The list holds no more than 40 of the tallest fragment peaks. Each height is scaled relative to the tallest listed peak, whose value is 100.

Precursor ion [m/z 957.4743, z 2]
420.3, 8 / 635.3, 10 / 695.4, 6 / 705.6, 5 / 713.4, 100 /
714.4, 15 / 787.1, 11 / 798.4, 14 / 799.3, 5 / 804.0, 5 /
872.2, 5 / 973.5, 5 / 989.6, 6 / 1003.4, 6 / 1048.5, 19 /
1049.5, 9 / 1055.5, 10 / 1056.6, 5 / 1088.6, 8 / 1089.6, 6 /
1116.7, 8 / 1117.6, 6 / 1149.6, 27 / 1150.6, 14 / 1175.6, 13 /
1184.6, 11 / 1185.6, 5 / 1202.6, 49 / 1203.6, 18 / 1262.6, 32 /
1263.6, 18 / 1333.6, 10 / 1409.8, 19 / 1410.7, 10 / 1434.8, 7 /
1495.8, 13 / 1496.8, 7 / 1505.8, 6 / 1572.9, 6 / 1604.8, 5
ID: NGGLYFLTHINSESAYK
Probability correct: 99%
PTMs: none; Chemical formula: C87H128N22O27; Explained intensity: 54%; Bonds covered: 9 of 16; From protein: Lipoprotein (Bd0735, Q6MPV5); Location: 197-213; Precursor neutral mass: 1912.934 Da
Explained peaks:
- 635.3: b6-NH3+
- 705.6: y12++
- 787.1: y13++
- 798.4: y7+
- 799.3: y7+ isotope
- 872.2: y15++
- 1003.4: b9+
- 1048.5: y9+
- 1049.5: y9+ isotope
- 1088.6: a10+
- 1116.7: b10+
- 1117.6: b10+ isotope
- 1149.6: y10+
- 1150.6: y10+ isotope
- 1202.6: a11+
- 1262.6: y11+
- 1263.6: y11+ isotope
- 1409.8: y12+
- 1410.7: y12+ isotope
- 1505.8: a14+
- 1572.9: y13+
- 1604.8: b15+

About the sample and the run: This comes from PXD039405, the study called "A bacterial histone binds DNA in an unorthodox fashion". Experimental condition: organism: Bdellovibrio bacteriovorus; material: cells; extract: sucrose gradient top fraction (soluble cytosolic proteins); method: LTQ Orbitrap Velos, CID, 120 min stepped gradient. The proteins were cleaved with trypsin. Fragmentation mode: CID. Expect fragment mass errors of up to 0.5 m/z.